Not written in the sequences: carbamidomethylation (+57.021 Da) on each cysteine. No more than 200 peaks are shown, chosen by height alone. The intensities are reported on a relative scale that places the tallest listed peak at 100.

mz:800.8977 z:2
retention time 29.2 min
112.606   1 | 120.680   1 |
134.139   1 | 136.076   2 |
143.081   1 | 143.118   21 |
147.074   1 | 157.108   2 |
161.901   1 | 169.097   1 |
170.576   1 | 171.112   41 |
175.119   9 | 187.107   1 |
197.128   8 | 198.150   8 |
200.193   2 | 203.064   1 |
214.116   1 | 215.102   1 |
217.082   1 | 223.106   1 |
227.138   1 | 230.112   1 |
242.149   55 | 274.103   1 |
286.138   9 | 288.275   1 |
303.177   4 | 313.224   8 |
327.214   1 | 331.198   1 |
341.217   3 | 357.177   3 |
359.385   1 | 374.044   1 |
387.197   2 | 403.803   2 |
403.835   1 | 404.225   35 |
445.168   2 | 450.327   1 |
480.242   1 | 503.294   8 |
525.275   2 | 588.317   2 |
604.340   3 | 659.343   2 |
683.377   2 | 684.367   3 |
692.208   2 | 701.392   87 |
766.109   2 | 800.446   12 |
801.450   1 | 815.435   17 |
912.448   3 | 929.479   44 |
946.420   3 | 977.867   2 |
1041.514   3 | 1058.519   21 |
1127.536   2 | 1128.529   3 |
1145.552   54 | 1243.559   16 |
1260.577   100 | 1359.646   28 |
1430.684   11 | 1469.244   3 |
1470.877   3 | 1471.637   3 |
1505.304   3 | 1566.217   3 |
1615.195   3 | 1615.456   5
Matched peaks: 175.119 is y1 +R; 303.177 is y2 +Q; 404.225 is y3 +T; 503.294 is y4 +V; 604.340 is y5 +T; 701.392 is y6 +P; 815.435 is y7 +N; 929.479 is y8 +N; 1058.519 is y9 +E; 1145.552 is y10 +S; 1260.577 is y11 +D; 1359.646 is y12 +V; 1430.684 is y13 +A; 171.112 is b2 +VA; 242.149 is b3 +A; 341.217 is b4 +V; 157.108 is y1-18; 387.197 is y3-17; 683.377 is y6-18; 684.367 is y6-17; 912.448 is y8-17; 1127.536 is y10-18; 1128.529 is y10-17; 1243.559 is y11-17; 143.118 is a2; 313.224 is a4; 143.081 is int(AA); 187.107 is int(VD-28); 203.064 is int(DS); 215.102 is int(VD); 217.082 is int(SE); 230.112 is int(TQ); 286.138 is int(AVD); 357.177 is int(AAVD); 445.168 is int(SENN)
First choice: VAAVDSENNPTVTQR
Probability correct: 99%
Mods: none; Formula: C65H109N21O26; Precursor error: -2.8 ppm; Explained intensity: 86%; Backbone bonds with an ion: 13 of 14; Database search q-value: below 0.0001; Species: Schistosoma mansoni; Neutral mass: 1599.781 Da; Order not fixed by the main ion series: V1-A2

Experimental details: Sample source (organism): Schistosoma mansoni. Sample conditions: material: esophageal fragment of adult worm; time: adult, 45 days after mouse infection. Digestion: trypsin. Note that the instrument was Q Exactive HF.